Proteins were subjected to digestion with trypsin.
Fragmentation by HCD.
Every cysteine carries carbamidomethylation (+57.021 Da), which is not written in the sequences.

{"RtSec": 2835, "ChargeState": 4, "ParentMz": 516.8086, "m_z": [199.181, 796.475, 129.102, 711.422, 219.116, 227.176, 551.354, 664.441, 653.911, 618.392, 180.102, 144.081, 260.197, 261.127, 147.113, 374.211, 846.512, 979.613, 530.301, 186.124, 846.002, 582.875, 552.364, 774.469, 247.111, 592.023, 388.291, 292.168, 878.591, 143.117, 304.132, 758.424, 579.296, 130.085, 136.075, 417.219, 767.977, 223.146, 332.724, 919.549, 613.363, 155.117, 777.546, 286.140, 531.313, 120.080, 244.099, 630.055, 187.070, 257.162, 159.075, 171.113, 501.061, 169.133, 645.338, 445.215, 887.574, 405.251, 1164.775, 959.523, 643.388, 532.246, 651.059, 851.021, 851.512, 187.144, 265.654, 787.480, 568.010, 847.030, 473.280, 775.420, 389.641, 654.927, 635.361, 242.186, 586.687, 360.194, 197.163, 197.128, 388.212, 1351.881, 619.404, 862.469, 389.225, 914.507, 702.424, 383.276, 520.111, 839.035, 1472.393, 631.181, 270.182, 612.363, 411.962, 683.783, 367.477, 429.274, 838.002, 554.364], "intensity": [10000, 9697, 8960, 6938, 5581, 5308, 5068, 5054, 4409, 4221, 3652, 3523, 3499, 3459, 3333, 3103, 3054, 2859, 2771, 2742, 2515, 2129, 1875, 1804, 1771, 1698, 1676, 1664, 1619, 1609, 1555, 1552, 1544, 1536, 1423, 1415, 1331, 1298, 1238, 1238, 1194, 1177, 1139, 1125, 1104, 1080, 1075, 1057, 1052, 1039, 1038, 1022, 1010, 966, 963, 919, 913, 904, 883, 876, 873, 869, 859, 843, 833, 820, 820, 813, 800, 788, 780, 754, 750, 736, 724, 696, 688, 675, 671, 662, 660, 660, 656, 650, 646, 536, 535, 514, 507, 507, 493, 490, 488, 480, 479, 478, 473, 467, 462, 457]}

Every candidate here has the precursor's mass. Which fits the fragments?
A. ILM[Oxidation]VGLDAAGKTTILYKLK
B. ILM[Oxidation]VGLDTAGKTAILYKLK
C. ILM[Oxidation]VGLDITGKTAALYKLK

ILM[Oxidation]VGLDAAGKTTILYKLK (A). Looking at matched b and y ions, we get 24 for A, 20 for B and 20 for C.

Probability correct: 0.99
Assignments: 199.181 a2; 796.475 y15++; 129.102 y1-H2O; 711.422 y13++; 219.116 internal-M[Oxidation]V-CO; 227.176 b2; 551.354 y4; 664.441 y5; 653.911 y12++; 618.392 y11++; 260.197 y2; 261.127 internal-LM[Oxidation]; 147.113 y1; 374.211 b3; 979.613 y8; 530.301 b5; 186.124 internal-GK; 846.002 y16++; 582.875 y10++; 247.111 internal-M[Oxidation]V; 388.291 y3; 292.168 internal-YK; 143.117 internal-GL-CO; 304.132 internal-M[Oxidation]VG; 758.424 b7; 130.085 y1-NH3; 136.075 Imm-Y; 417.219 internal-LM[Oxidation]VG; 767.977 y14++; 332.724 y5++; 613.363 y17+++; 286.140 internal-GLD; 531.313 y15+++; 187.070 internal-DA; 257.162 internal-AGK; 159.075 internal-DA-CO; 171.113 internal-GL; 405.251 internal-LYK; 643.388 b6; 651.059 y18+++; 787.480 y15-H2O++; 473.280 b4; 242.186 y2-H2O; 360.194 internal-LM[Oxidation]V; 702.424 y13-H2O++; 270.182 internal-VGL; 429.274 internal-TTIL; 554.364 y9++